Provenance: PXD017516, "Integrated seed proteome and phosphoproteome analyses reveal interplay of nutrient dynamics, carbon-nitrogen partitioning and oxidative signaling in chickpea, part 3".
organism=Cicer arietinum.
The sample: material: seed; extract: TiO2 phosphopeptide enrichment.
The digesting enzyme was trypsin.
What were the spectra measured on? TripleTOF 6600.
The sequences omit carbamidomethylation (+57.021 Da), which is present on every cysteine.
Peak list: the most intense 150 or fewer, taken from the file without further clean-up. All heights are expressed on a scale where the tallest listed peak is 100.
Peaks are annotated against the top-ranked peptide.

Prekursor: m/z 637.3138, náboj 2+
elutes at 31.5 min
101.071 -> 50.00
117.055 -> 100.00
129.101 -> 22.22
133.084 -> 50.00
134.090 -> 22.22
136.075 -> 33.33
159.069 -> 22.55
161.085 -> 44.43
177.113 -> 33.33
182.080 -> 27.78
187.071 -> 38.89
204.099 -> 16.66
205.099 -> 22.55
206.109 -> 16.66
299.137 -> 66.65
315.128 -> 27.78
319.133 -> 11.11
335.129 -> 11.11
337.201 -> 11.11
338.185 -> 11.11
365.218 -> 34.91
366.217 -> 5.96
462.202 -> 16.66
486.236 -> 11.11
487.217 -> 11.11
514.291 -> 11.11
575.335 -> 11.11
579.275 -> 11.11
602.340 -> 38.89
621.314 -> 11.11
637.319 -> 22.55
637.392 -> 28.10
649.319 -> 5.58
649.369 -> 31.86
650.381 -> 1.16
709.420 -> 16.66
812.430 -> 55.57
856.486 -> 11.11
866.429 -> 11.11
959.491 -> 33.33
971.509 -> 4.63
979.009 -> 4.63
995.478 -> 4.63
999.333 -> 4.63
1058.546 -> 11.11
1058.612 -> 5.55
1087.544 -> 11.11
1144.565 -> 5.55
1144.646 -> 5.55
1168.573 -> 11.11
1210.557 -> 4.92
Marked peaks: 365.218 y3; 649.369 y6; 812.430 y7; 959.491 y8; 1087.544 y9; 187.071 b2; 315.128 b3; 462.202 b4; 129.101 y1-18; 101.071 imm Q; 136.075 imm Y
Ranked matches: {"DAQFYGNIFAK": "firm"}
Mods: none; Chemical formula: C60H84N14O17; Error: -0.7 ppm; Bonds covered: 5 of 10; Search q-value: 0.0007; Source protein: peptidylprolyl isomerase (LOC101500128, A0A1S2YGC0); Protein positions: 535-545; Organism: Cicer arietinum; Neutral mass: 1272.613 Da; Residues whose order the peaks leave open: D1-A2, G6-I8, F9-K11